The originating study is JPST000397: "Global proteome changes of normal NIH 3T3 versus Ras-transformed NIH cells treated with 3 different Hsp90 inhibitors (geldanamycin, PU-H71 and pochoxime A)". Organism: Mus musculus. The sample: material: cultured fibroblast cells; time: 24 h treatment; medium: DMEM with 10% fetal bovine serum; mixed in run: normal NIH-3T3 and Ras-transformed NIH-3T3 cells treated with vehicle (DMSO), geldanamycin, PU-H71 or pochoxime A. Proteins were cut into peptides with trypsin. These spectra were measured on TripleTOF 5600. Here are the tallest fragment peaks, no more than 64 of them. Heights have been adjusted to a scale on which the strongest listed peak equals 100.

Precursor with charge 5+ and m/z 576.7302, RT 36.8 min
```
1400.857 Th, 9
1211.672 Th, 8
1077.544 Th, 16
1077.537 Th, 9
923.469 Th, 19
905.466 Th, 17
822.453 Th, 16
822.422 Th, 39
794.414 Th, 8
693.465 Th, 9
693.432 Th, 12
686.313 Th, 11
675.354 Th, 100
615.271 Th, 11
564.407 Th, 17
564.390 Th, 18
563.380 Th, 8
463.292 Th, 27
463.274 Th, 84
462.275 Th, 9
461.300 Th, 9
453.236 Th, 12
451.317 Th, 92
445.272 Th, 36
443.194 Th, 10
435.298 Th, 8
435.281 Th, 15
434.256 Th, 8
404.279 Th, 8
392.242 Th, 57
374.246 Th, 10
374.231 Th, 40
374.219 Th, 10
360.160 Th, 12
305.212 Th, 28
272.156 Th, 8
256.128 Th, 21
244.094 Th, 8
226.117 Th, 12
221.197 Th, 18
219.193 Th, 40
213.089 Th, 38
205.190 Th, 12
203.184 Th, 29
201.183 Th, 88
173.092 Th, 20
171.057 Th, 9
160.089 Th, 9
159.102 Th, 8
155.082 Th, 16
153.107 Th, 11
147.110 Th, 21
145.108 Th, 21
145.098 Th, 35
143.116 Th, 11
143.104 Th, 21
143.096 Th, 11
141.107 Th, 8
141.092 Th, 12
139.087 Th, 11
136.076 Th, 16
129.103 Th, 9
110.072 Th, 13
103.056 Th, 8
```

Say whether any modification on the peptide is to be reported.
Yes, specifically an iTRAQ 8-plex tag on the N-terminus, an iTRAQ 8-plex tag on K16 and an iTRAQ 8-plex tag on K19.

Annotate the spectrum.
int. TAV 272.156, whole tag 305.212, b1 392.242, a2 435.281, b2-H2O 445.272, y1 451.317, b2 463.274, y4 2+ 563.380, y2 564.407, b4 675.354, y3 693.432, b5 822.422, b6-H2O 905.466, b6 923.469, b8-H2O 1077.544, y7 1400.857

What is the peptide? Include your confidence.
[+304.2054]-SAPDFTATAVVDGAFK[+304.2054]EIK[+304.2054]
Confidence: secure, 99%

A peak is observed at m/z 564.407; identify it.
The ion at m/z 564.407 is y2, corresponding to the last 2 residues (IK), charge 1+.

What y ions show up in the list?
y1, y2, y3, y4 and y7.

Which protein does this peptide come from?
Peroxiredoxin-2 (Prdx2, Q61171), residues 11 to 29.